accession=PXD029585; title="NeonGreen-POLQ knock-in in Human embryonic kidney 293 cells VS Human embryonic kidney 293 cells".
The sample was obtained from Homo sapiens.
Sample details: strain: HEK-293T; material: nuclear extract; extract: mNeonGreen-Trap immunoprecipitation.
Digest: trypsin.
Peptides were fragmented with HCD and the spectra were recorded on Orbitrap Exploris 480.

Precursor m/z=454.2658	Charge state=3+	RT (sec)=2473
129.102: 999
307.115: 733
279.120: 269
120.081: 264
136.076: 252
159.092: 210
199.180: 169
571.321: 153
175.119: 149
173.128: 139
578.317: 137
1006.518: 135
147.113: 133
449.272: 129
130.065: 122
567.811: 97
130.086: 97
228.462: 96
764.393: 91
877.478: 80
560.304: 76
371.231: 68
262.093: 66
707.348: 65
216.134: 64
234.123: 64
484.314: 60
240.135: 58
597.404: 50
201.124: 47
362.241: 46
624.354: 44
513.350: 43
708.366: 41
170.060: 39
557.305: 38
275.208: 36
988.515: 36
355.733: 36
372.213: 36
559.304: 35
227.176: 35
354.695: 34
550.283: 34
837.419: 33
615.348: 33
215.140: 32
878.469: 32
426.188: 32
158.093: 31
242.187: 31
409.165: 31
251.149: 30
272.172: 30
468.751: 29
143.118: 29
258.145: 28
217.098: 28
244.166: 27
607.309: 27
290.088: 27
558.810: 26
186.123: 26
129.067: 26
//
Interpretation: LLKELWESSKK
Confidence in the match: very strong
Modifications: none
Calculated mass: 1359.7762 Da
Species: Homo sapiens
Residues whose order the peaks leave open: none
Fragment matches: {"129.102": "y1-H2O+", "130.086": "y1-NH3+", "147.113": "y1+", "159.092": "immonium W", "199.180": "a2+", "216.134": "y4-H2O++", "227.176": "b2+", "275.208": "y2+", "362.241": "y3+", "371.231": "int(LKE)", "449.272": "y4+", "484.314": "b4+", "557.305": "int(KELW)", "558.810": "y9-H2O++", "559.304": "y9-NH3++", "560.304": "y5-H2O+", "567.811": "y9++", "578.317": "y5+", "597.404": "b5+", "615.348": "y10-H2O++", "624.354": "y10++", "764.393": "y6+", "877.478": "y7+", "988.515": "y8-H2O+", "1006.518": "y8+"}